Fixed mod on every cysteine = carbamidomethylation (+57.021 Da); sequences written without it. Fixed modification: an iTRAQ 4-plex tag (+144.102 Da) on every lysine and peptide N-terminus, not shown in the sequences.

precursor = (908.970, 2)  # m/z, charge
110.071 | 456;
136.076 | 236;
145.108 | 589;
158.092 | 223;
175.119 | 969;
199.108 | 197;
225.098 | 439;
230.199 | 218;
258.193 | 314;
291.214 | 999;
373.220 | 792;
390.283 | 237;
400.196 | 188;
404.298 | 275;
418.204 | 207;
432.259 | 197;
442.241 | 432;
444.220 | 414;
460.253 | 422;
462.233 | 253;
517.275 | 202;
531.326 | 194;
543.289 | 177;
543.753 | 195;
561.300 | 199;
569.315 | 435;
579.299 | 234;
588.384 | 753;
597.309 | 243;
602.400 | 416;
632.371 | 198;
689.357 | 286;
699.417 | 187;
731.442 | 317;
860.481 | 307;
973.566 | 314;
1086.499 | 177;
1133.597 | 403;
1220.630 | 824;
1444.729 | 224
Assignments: 175.119 is y1 +R | 531.326 is y5 | 632.371 is y6 +T | 731.442 is y7 +V | 860.481 is y8 +E | 973.566 is y9 +L | 1133.597 is y10 +C | 1220.630 is y11 +S | 1444.729 is y13 +SH | 258.193 is b1 +L | 373.220 is b2 +D | 460.253 is b3 +S | 597.309 is b4 +H | 1086.499 is b8 | 543.753 is b8++ | 158.092 is y1-NH3 | 442.241 is b3-H2O | 579.299 is b4-H2O | 230.199 is a1 | 432.259 is a3 | 569.315 is a4 | 225.098 is internal SH | 110.071 is imm(H) | 145.108 is cleaved tag
Peptide: LDSHSCLEVTAATLR
Reliability: very strong, 99%
Modifications: only the fixed ones
Molecular formula: C73[13C]3H129N22[15N]O26S
Theoretical neutral mass: 1815.9271 Da
Matched intensity: 64%
Protein: Aminopeptidase B (Rnpep, Q8VCT3)
Protein positions: 80-94
Observed mass: 1815.925 Da
Residues the ladder does not order: A11-L14

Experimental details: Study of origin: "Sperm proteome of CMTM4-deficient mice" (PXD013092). Organism: Mus musculus. Recorded for this sample: material: sperm; itraq mix: Cmtm4 knockout and wild type. Proteolysis was carried out with trypsin. Instrument used: Q Exactive.